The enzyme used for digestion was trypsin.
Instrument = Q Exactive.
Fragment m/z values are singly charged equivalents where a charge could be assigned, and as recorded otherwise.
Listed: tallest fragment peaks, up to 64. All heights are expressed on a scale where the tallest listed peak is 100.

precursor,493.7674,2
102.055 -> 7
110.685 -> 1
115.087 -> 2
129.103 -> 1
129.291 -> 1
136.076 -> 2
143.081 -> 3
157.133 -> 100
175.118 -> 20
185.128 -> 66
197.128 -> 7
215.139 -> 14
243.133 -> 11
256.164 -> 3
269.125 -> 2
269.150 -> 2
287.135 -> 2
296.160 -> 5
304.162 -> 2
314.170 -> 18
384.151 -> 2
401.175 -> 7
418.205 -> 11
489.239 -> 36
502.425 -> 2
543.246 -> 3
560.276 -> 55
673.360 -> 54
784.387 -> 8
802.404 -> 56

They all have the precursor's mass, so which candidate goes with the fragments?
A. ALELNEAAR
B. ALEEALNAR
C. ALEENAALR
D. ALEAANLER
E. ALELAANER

E
The counts of b and y ions that match are 6 for A, 5 for B, 5 for C, 6 for D and 9 for E.

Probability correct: 99%
Peak annotations: y1+ (175.118), y2+ (304.162), y3+ (418.205), y4+ (489.239), y5+ (560.276), y6+ (673.360), y7+ (802.404), b2+ (185.128), b3+ (314.170), y2-NH3+ (287.135), y3-NH3+ (401.175), y5-NH3+ (543.246), y7-H2O+ (784.387), b3-H2O+ (296.160), a2+ (157.133), internal AA-CO (115.087), internal AA (143.081), internal LE-CO (215.139), internal LE (243.133), internal LAA (256.164), E immonium (102.055)